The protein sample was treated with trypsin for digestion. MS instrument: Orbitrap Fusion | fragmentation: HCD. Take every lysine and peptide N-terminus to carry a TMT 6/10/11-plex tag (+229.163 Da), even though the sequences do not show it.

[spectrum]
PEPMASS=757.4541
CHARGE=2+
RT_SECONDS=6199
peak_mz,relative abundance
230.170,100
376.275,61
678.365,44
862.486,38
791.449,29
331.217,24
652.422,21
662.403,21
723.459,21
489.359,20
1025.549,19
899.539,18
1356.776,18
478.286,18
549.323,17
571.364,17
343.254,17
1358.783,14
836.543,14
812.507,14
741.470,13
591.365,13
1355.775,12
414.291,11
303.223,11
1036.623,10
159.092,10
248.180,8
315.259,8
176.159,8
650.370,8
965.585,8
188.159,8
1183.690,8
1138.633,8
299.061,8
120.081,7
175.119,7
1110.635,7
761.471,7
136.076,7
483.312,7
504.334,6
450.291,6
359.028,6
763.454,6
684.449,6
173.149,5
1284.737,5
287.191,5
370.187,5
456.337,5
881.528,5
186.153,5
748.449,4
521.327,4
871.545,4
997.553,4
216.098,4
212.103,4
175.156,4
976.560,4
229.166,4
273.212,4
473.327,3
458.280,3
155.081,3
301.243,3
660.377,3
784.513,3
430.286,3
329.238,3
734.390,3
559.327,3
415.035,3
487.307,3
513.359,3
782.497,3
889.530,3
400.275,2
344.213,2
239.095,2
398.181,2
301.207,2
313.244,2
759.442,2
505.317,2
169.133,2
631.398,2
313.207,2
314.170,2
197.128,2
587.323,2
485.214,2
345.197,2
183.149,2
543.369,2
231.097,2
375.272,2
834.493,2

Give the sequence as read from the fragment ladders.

Converting the precursor at m/z 757.4541 (2+) to neutral mass gives 1512.894 Da.

From a start of water plus a proton (19.018), the y ions read from the C-terminal end:
y1 376.275: +357.257 = K(+229.16)
y2 489.359: +113.084 = L/I
y3 652.422: +163.063 = Y
y4 723.459: +71.037 = A
y5 836.543: +113.084 = L/I
y6 965.585: +129.042 = E
y7 1036.623: +71.038 = A
y8 1183.690: +147.067 = F
Delta mass, final y ion to intact peptide (MH+): 330.21 = T with the terminal +229.16

b ions in order from the N-terminus, measured from a proton (1.007):
b1 331.217: +330.210 = T with the terminal +229.16
b2 478.286: +147.069 = F
b3 549.323: +71.037 = A
b4 678.365: +129.042 = E
b5 791.449: +113.084 = L/I
b6 862.486: +71.037 = A
b7 1025.549: +163.063 = Y
b8 1138.633: +113.084 = L/I
What is left from the last b ion to MH+ less water: 357.26 = K(+229.16)

The peptide matched here is TFAELAYLK; its mass is calculated as 1512.896 Da. Caveat: nothing in these steps tells L from I.

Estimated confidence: 99%
Explained peaks:
230.170	cleaved tag
376.275	y1
678.365	b4
862.486	b6
791.449	b5
331.217	b1
652.422	y3
723.459	y4
489.359	y2
1025.549	b7
478.286	b2
549.323	b3
836.543	y5
303.223	a1
1036.623	y7
650.370	a4
965.585	y6
1183.690	y8
1138.633	b8
120.081	immonium F
1110.635	a8
136.076	immonium Y
450.291	a2
763.454	a5
748.449	precursor-18^2+
521.327	a3
997.553	a7
314.170	internal AEL
834.493	a6